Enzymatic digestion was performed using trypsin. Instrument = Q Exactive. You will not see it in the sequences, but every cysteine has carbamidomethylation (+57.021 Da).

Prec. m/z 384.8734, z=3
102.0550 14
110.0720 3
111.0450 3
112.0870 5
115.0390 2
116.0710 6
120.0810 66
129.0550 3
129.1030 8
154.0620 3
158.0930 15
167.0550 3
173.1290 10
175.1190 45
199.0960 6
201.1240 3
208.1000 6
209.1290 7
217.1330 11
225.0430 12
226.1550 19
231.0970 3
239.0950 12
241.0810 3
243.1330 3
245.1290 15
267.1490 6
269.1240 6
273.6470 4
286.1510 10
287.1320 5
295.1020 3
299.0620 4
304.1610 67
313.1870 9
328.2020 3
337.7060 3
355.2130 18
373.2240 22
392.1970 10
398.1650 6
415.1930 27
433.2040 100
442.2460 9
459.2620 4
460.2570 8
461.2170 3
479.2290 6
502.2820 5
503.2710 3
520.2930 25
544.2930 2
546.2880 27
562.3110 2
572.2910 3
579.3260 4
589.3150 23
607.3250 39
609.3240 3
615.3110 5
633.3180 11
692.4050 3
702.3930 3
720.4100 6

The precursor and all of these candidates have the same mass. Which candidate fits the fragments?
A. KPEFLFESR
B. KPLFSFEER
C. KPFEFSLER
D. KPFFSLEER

D, namely KPFFSLEER. For the b and y ions, the match counts are 2 for A, 5 for B, 5 for C and 11 for D.

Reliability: very strong, 99%
What each peak is:
Imm-E	102.0550
Imm-R-NH3	112.0870
Imm-F	120.0810
y1-NH3	158.0930
int(SL-CO)	173.1290
y1	175.1190
int(SL)	201.1240
y3-H2O(2+)	208.1000
b2-NH3	209.1290
int(PF-CO)	217.1330
b2	226.1550
int(LE)	243.1330
int(PF)	245.1290
y4(2+)	273.6470
y2-H2O	286.1510
y2-NH3	287.1320
y2	304.1610
b3-H2O	355.2130
b3	373.2240
int(PFF)	392.1970
y3-H2O	415.1930
y3	433.2040
int(PFFS)	479.2290
b4-H2O	502.2820
b4-NH3	503.2710
b4	520.2930
y4	546.2880
a5	579.3260
b5-H2O	589.3150
b5	607.3250
y5-H2O	615.3110
y5	633.3180
b6-H2O	702.3930
b6	720.4100